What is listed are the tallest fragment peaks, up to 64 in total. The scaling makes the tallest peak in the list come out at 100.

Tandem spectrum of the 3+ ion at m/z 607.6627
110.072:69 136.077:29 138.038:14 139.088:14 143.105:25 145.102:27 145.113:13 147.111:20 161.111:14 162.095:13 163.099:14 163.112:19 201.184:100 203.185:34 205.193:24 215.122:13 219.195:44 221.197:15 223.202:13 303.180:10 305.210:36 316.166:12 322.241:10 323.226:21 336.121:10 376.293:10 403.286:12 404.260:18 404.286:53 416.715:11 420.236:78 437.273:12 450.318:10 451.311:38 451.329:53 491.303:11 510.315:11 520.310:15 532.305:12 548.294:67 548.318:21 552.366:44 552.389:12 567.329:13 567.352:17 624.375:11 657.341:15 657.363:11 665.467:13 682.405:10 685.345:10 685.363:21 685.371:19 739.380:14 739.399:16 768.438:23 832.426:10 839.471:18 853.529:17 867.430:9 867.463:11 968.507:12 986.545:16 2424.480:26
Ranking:
1. [+304.2054]-VYGDQTSTITK[+304.2054]: near certain
Elemental formula: C66[13C]14H133N19[15N]2O26
Theoretical neutral mass: 1820.0141 Da
Precursor error: -26.2 ppm
Share of listed intensity explained: 19%
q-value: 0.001
Fragment ions: {"imm(Y)": 136.077, "a(1)": 376.293, "b(1)": 404.286, "y(1)": 451.311, "y(2)": 552.366, "b(2)": 567.352, "b(3)": 624.375, "y(3)": 665.467, "b(4)": 739.399, "y(5)": 853.529, "b(5)": 867.463, "b(6)": 968.507}

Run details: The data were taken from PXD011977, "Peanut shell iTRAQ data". The sample under study is from Arachis hypogaea. Conditions of this sample: run type: fraction series; material: shell; extract: high-pH reversed-phase peptide fraction; itraq channels: mixed treatment conditions. Digestion enzyme: trypsin. What were the spectra measured on? TripleTOF 5600.